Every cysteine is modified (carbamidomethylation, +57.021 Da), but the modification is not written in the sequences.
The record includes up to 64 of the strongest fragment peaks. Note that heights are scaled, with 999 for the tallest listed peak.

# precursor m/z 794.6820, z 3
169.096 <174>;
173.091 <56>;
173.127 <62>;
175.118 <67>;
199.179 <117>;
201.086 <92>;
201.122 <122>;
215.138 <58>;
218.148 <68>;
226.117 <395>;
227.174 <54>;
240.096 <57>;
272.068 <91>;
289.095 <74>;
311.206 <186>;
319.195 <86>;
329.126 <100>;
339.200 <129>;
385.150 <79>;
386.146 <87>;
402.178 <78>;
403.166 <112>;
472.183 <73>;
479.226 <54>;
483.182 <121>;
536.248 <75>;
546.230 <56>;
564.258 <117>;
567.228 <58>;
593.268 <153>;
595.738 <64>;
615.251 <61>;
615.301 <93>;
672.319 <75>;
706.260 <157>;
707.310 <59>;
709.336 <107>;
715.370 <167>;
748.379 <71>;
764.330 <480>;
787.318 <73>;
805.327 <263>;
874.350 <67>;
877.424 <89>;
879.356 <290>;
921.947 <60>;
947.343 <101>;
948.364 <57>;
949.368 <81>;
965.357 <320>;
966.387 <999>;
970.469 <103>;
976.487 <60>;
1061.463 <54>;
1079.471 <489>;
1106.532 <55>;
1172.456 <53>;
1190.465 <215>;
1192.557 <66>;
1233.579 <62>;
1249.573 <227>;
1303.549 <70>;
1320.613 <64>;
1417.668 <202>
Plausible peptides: {"QCISGCVCPAGLLSDGNGGCTAK": "99%"}
Monoisotopic mass: 2381.0232 Da
Error: +0.4 ppm
Explained intensity: 76%
Taxon: Sparus aurata
Annotation: 218.148 (y2), 319.195 (y3), 479.226 (y4), 536.248 (y5), 593.268 (y6), 707.310 (y7), 764.330 (y8), 879.356 (y9), 966.387 (y10), 1079.471 (y11), 1192.557 (y12), 1249.573 (y13), 1320.613 (y14), 1417.668 (y15), 709.336 (y15++), 289.095 (b2), 402.178 (b3), 546.230 (b5), 706.260 (b6), 805.327 (b7), 965.357 (b8), 1190.465 (b11), 1303.549 (b12), 201.122 (y2-NH3), 949.368 (y10-NH3), 1061.463 (y11-H2O), 272.068 (b2-NH3), 385.150 (b3-NH3), 472.183 (b4-NH3), 787.318 (b7-H2O), 947.343 (b8-H2O), 1172.456 (b11-H2O), 169.096 (internal PA), 173.091 (internal TA), 199.179 (internal LL-CO), 226.117 (internal PAG), 227.174 (internal LL), 329.126 (internal CPA), 339.200 (internal PAGL), 386.146 (internal CPAG)

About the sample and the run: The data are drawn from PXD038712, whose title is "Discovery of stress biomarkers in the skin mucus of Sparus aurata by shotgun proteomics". Sampled organism(s): Sparus aurata. The sample: material: skin mucus; treatment: hypoxia. Proteins were subjected to digestion with trypsin. Note that the instrument was Q Exactive.